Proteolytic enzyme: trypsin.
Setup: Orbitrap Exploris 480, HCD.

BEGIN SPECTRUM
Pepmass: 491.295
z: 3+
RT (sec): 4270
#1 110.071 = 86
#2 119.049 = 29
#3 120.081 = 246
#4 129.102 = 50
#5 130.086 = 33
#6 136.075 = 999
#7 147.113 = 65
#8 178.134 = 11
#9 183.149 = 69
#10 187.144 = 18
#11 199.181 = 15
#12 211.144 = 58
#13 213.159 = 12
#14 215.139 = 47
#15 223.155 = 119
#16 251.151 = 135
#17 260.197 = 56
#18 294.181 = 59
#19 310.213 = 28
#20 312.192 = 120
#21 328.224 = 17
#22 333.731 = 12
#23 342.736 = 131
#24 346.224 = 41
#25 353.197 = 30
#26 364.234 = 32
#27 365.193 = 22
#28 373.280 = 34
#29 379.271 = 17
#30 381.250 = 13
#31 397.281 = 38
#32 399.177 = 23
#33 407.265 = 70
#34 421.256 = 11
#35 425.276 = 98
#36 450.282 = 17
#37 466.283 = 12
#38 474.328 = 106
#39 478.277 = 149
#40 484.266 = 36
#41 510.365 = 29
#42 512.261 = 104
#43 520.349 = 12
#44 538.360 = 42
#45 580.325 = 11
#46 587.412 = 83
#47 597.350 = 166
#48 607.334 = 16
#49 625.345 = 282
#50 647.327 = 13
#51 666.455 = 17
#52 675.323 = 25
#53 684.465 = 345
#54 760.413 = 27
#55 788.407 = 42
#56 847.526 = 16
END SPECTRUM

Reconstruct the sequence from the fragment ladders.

The 3+ precursor ion, m/z 491.295, has neutral mass 1470.863 Da.

The y-ion series, read from the C-terminus, with a start of 19.018 (water plus a proton):
y1 147.113: +128.095 = K
y2 260.197: +113.084 = L/I
y3 373.280: +113.083 = L/I
y4 474.328: +101.048 = T
y5 587.412: +113.084 = L/I
y6 684.465: +97.053 = P
y7 847.526: +163.061 = Y
From the last y ion to the whole peptide (MH+): 624.34 = a gap, left open

b ions in order from the N-terminus, measured from a proton (1.007):
b2 251.151: +250.144 = perhaps H + L/I (order unknown)
b3 364.234: +113.083 = L/I
b4 421.256: +57.022 = G
b5 478.277: +57.021 = G
b6 625.345: +147.068 = F
b7 788.407: +163.062 = Y

Putting the steps together: <gap 250.144>LGGFYPLTLLK. This is not a full sequence. Each L may be isoleucine.

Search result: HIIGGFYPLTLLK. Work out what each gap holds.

- HI: calculated 250.143, observed 250.144
Total: 1470.860 Da calculated, 1470.863 Da from the precursor.

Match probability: 0.99
Fragment annotation: 136.075 -> immonium Y, 684.465 -> y6, 625.345 -> b6, 120.081 -> immonium F, 597.350 -> a6, 478.277 -> b5, 251.151 -> b2, 342.736 -> y6^2+, 312.192 -> int PLT, 223.155 -> a2, 474.328 -> y4, 425.276 -> int PLTL, 110.071 -> immonium H, 587.412 -> y5, 183.149 -> int PL-CO, 147.113 -> y1, 294.181 -> int PLT-H2O, 211.144 -> int PL, 260.197 -> y2, 129.102 -> y1-H2O, 215.139 -> int LT, 788.407 -> b7, 538.360 -> int PLTLL, 346.224 -> b3-H2O, 373.280 -> y3, 130.086 -> y1-NH3, 364.234 -> b3, 310.213 -> int LTL-H2O, 760.413 -> a7, 187.144 -> y3^2+, 666.455 -> y6-H2O, 450.282 -> a5, 328.224 -> int LTL, 607.334 -> b6-H2O, 847.526 -> y7, 333.731 -> y6-H2O^2+, 421.256 -> b4